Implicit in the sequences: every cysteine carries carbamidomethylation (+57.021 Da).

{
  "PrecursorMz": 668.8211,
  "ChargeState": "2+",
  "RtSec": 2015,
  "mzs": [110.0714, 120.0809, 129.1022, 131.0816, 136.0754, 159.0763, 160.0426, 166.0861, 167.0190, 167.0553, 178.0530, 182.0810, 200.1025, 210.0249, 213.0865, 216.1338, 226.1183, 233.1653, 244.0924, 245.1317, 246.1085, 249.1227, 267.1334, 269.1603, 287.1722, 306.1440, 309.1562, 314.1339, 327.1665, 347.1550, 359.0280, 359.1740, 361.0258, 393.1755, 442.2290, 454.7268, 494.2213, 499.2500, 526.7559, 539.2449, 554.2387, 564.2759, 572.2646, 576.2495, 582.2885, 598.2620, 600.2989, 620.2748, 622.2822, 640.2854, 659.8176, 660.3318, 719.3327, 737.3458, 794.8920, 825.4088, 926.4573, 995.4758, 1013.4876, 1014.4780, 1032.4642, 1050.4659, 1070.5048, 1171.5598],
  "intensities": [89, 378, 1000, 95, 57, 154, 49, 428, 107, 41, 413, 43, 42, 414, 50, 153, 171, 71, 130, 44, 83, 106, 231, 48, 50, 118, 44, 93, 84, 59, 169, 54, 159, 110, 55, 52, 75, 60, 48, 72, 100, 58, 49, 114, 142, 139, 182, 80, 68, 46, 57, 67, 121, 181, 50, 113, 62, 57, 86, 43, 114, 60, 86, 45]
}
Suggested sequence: ASKPDTPQTSGTF
ID confidence: 99%
Lower-ranked matches: nothing close
Elemental formula: C57H89N15O22; Calculated mass: 1335.6307 Da; Precursor mass error: -2.3 ppm; Share of listed intensity explained: 54%; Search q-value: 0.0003; From protein: Unconventional myosin-Id (MYO1D, O94832); Residues: 829-841; Species: Homo sapiens; Stretches of unproven order: A1-S2, P4-D5, P7-Q8
Fragment assignments: 166.09 is y1 | 267.13 is y2 | 737.35 is y7 | 1050.47 is y10 | 159.08 is b2 | 287.17 is b3 | 499.25 is b5 | 600.30 is b6 | 825.41 is b8 | 926.46 is b9 | 1013.49 is b10 | 1070.50 is b11 | 1171.56 is b12 | 249.12 is y2-H2O | 306.14 is y3-H2O | 393.18 is y4-H2O | 494.22 is y5-H2O | 622.28 is y6-H2O | 719.33 is y7-H2O | 1032.46 is y10-H2O | 269.16 is b3-H2O | 582.29 is b6-H2O | 454.73 is b9-H2O++ | 995.48 is b10-H2O | 526.76 is b11-H2O++ | 131.08 is a2 | 659.82 is p-H2O++ | 213.09 is internal PD | 216.13 is internal SK | 226.12 is internal PQ | 246.11 is internal TSG | 309.16 is internal TPQ-H2O | 314.13 is internal PDT | 327.17 is internal TPQ | 347.16 is internal TSGT | 442.23 is internal KPDT | 539.24 is internal PDTPQ | 572.26 is internal PQTSGT | 120.08 is immonium F

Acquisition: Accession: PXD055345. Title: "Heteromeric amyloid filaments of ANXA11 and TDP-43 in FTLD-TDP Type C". Sample from Homo sapiens. The sample: material: prefrontal cortex, sarkosyl-insoluble filament extract; clinical group: FTLD-TDP type C; extract: sarkosyl-insoluble, chymotrypsin digest; fraction: 1. Peptides were generated by digestion with chymotrypsin. Instrument: Q Exactive Plus, HCD.